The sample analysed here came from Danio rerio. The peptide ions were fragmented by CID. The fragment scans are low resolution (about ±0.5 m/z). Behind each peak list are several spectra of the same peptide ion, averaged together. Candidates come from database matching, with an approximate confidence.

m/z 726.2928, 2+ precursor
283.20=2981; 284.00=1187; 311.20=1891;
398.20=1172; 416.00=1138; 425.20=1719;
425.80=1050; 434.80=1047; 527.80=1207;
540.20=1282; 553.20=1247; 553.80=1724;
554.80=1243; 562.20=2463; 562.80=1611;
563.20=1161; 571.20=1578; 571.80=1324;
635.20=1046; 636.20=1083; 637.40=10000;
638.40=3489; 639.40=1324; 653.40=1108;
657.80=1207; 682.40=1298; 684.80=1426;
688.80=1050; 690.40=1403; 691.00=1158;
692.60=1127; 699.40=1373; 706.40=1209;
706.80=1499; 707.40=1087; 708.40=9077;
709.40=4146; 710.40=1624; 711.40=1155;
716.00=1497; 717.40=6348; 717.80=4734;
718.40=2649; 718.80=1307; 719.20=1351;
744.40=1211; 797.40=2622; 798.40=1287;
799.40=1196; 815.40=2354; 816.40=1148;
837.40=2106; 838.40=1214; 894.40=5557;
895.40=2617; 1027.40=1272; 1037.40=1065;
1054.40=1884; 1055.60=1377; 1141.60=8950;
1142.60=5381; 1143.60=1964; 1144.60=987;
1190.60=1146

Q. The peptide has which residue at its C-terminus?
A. Lysine, symbol K.

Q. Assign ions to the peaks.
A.
283.20 → a2
311.20 → b2
398.20 → b3
425.20 → y3
527.80 → y9++
540.20 → b4-H2O or y4
637.40 → y5
638.40 → y5 iso1
690.40 → y6-H2O
708.40 → y6
709.40 → y6 iso1
717.40 → p-H2O++
744.40 → b6
797.40 → b7-H2O
798.40 → b7-H2O iso1
815.40 → b7
816.40 → b7 iso1
837.40 → y7
838.40 → y7 iso1
894.40 → y8
895.40 → y8 iso1
1027.40 → b9
1037.40 → y9-NH3
1054.40 → y9
1055.60 → y9 iso1
1141.60 → y10
1142.60 → y10 iso1
1190.60 → b10

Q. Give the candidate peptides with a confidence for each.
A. FYSC(+57.02)GEAPDYDK, probability 99%

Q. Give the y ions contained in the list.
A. y3, y5, y6, y7, y8, y9 and y10.

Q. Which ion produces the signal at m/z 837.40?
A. The peak at m/z 837.40 belongs to y7, i.e. the last 7 residues (EAPDYDK), charge 1+.

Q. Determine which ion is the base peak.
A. Peak m/z 637.40 -> y5: the last 5 residues (PDYDK), charge 1+.

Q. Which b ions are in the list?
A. b2, b3, b6, b7, b9 and b10.